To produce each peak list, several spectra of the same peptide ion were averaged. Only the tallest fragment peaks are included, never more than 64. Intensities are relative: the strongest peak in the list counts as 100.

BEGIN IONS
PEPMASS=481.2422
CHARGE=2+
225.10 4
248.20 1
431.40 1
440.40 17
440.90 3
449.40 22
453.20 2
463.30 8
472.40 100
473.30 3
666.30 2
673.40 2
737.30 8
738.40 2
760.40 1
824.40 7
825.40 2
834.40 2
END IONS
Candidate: HSATLTM(+15.99)GK (90%)
Mods: oxidation on M7 | Theoretical neutral mass: 960.4699 Da | Explained intensity: 67% | Backbone bonds with an ion: 3 of 8 | Protein's organism: Schizosaccharomyces pombe | Order not shown by the fragments: T4-K9
Interpreted peaks: b2 = 225.10, prec-18(2+) = 472.40, y6 = 666.30, y7 = 737.30, y7 13C = 738.40, y8 = 824.40, y8 13C = 825.40

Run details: The sample was taken from Schizosaccharomyces pombe. Precursors were fragmented using CID. Low-resolution MS/MS; allow 0.5 m/z on fragment masses.